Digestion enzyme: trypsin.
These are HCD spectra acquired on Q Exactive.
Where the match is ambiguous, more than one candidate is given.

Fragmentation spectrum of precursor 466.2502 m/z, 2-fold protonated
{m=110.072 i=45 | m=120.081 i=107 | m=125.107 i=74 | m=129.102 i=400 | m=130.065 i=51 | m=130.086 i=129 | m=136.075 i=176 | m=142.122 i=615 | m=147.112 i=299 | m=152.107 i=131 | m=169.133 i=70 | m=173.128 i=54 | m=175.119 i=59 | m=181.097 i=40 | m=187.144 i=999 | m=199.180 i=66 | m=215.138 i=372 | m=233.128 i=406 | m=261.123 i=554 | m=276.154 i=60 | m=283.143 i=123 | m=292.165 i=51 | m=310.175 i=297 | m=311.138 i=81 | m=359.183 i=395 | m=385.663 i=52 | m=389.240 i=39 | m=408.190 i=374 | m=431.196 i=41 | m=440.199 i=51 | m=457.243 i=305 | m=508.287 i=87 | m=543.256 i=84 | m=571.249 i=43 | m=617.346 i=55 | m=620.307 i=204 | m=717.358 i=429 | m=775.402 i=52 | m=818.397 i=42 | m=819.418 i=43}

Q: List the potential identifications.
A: ITPYFYK
Reliability: very strong

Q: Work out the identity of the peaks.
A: imm. F (120.081) | y1-H2O (129.102) | y1-NH3 (130.086) | imm. Y (136.075) | y1 (147.112) | a2 (187.144) | b2 (215.138) | internal PY-CO (233.128) | internal PY (261.123) | internal YF-CO (283.143) | y2-H2O (292.165) | y2 (310.175) | internal YF (311.138) | y5 2+ (359.183) | internal PYF (408.190) | y3 (457.243) | y4 (620.307) | y5 (717.358)

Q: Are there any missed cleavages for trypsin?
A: None were missed.

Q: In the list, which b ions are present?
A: b2.